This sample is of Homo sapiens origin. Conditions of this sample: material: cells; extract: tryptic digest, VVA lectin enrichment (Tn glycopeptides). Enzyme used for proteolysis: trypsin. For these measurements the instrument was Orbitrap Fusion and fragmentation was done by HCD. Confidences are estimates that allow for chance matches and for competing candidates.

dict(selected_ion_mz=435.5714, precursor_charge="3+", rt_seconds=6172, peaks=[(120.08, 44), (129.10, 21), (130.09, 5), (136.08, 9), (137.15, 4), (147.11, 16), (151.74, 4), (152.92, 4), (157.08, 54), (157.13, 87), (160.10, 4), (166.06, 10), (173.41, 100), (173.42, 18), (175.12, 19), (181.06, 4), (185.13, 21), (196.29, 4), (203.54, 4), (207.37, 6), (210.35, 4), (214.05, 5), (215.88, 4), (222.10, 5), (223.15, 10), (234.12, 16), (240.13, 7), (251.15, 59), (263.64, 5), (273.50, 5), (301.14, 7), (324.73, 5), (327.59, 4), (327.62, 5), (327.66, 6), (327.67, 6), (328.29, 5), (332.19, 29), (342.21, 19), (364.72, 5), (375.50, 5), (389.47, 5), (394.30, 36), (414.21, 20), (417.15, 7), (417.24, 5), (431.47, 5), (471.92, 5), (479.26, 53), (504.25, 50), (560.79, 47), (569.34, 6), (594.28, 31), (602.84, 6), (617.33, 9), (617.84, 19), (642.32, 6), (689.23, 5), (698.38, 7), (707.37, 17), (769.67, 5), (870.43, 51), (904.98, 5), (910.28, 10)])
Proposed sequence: ALLHYLDFGQK
Reliability: 0.99
Modifications: none; Elemental formula: C62H93N15O16; Theoretical neutral mass: 1303.6925 Da; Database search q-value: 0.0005; Precursor neutral mass: 1303.692 Da; Residues the ladder does not order: G9-Q10
Fragment matches: immonium F 120.08; y1-H2O+ 129.10; y1-NH3+ 130.09; immonium Y 136.08; y1+ 147.11; a2+ 157.13; b2+ 185.13; int LH-CO 223.15; y4++ 240.13; int LH 251.15; y3+ 332.19; int LHY 414.21; y4+ 479.26; y8++ 504.25; y9++ 560.79; y5+ 594.28; y10++ 617.33; y6+ 707.37; y7+ 870.43